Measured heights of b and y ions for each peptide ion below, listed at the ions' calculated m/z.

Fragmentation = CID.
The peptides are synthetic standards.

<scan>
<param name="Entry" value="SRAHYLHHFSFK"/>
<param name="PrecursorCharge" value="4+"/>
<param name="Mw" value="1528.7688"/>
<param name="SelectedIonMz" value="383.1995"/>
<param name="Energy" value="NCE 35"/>
<peak_mz>147.1128 226.6219 244.1404 264.6445 289.1524 294.1812 308.1535 315.1775 333.1739 334.8387 360.1871 364.6956 401.7034 412.8722 433.2250 452.2365 458.2454 461.8950 481.5862 501.7545 528.2817 539.7771 575.2887 615.2997 618.8047 665.3406 728.3839 802.3995 865.4427</peak_mz>
<intensity>12 19 2 8 3 9 15 2 100 19 20 7 19 15 66 35 17 8 21 36 27 22 5 4 10 6 16 1 4</intensity>
<assignment>"y1" "b4++" "b2" "y4++" "b7+++" "y2" "b5++" "b3" "y5++" "b8+++" "y8+++" "b6++" "y6++" "b10+++" "b7++" "b4" "y7++" "b11+++" "y11+++" "b8++" "y4" "y8++" "b9++" "b5" "b10++" "y5" "b6" "y6" "b7"</assignment>
</scan>

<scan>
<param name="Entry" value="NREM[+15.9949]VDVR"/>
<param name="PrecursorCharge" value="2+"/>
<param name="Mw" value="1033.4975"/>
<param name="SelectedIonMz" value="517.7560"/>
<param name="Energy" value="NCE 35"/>
<peak_mz>175.1190 274.1874 382.6840 400.1939 761.3246 860.3931</peak_mz>
<intensity>6 97 12 1 100 2</intensity>
<assignment>"y1" "y2" "y6++" "b3" "b6" "b7"</assignment>
</scan>

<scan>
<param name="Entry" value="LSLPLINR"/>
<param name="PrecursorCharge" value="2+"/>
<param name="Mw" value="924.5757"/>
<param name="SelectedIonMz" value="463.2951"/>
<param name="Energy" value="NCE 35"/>
<peak_mz>175.1190 201.1234 289.1619 306.6950 314.2074 363.2371 402.2459 406.7531 411.2602 515.3300 524.3442 612.3828 637.4283 725.4669</peak_mz>
<intensity>2 23 3 19 34 64 3 2 1 2 1 100 3 19</intensity>
<assignment>"y1" "b2" "y2" "y5++" "b3" "y6++" "y3" "y7++" "b4" "y4" "b5" "y5" "b6" "y6"</assignment>
</scan>

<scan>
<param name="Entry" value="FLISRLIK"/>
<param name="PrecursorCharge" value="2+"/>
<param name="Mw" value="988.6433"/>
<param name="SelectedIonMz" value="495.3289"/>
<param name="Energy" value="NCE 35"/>
<peak_mz>147.1128 260.1969 261.1598 309.1921 365.2527 373.2809 374.2438 422.2762 461.2758 529.3820 616.4141 617.3770 729.4981 730.4610 842.5822 843.5451</peak_mz>
<intensity>6 7 36 2 29 5 3 22 1 5 40 17 100 56 5 52</intensity>
<assignment>"y1" "y2" "b2" "b5++" "y6++" "y3" "b3" "b7++" "b4" "y4" "y5" "b5" "y6" "b6" "y7" "b7"</assignment>
</scan>